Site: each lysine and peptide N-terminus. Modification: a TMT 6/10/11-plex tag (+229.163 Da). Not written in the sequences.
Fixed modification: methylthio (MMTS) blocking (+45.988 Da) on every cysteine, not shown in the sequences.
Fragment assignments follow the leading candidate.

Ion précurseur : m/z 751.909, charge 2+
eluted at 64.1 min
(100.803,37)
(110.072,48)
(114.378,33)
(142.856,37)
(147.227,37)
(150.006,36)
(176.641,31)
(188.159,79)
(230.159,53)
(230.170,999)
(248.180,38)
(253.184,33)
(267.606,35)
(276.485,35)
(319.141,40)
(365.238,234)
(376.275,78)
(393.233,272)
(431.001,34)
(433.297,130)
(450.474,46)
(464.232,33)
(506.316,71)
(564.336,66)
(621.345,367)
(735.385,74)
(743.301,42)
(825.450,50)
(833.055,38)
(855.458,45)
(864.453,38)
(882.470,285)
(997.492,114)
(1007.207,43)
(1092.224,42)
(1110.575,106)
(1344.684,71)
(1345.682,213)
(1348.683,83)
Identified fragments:
- 376.275: y1 +K
- 433.297: y2 +G
- 564.336: y3 +M
- 825.450: y6 +GFG
- 997.492: y8 +DG
- 1110.575: y9 +L
- 393.233: b1 +Y
- 506.316: b2 +L
- 621.345: b3 +D
- 735.385: b5 +GG
- 882.470: b6 +F
- 864.453: b6-18
- 365.238: a1
- 319.141: internal GGFG
- 230.170: whole tag
What it could be:
* YLDGGFGMGK (99%)
Modifications: only the fixed ones
Formula: C63[13C]8H109N13[15N]2O18S
Monoisotopic mass: 1501.8005 Da
Matched intensity: 71%
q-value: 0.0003
Source protein: Amine oxidase (AOC3, A0A5F9DI44)
Order not fixed by the main ion series: none

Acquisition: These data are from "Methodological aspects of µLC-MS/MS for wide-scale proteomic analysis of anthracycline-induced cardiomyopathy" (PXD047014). Sample origin: Oryctolagus cuniculus. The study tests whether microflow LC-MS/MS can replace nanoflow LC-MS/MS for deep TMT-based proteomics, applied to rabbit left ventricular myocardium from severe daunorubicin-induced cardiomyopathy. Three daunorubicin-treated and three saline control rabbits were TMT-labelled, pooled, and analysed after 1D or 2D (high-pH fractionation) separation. Experimental condition: strain: New Zealand White; material: left ventricular myocardium; tmt channels: daunorubicin-treated and saline control, 3 animals each. Digestion was done with trypsin. Spectra were acquired by HCD fragmentation; the instrument was Q Exactive.